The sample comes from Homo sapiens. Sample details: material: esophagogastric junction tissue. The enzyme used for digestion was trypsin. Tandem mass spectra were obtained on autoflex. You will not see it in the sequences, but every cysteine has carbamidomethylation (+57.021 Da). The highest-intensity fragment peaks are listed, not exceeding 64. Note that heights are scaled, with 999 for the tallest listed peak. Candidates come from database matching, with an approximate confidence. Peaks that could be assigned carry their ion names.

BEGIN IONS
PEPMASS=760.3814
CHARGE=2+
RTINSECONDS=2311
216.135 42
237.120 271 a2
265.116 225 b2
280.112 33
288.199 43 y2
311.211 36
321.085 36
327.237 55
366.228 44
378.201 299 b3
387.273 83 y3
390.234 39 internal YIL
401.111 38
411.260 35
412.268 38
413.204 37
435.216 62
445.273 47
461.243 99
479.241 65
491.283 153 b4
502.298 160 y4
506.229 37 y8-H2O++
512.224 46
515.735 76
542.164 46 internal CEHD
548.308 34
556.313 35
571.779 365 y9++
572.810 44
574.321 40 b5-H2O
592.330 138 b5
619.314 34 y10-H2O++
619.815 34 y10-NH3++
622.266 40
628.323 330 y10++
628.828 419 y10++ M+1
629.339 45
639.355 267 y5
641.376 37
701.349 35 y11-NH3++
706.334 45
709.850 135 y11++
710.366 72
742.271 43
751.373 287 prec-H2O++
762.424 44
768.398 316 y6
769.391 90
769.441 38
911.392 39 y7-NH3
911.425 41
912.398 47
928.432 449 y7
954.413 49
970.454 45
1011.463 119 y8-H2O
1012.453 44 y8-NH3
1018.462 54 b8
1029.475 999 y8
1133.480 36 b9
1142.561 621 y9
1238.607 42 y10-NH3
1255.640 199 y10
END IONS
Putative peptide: TYILTCEHDVLR
Match confidence: 99%
Other contenders: none
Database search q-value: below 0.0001 | Protein's organism: Homo sapiens | Measured neutral mass: 1518.748 Da | Stretches of unproven order: L11-R12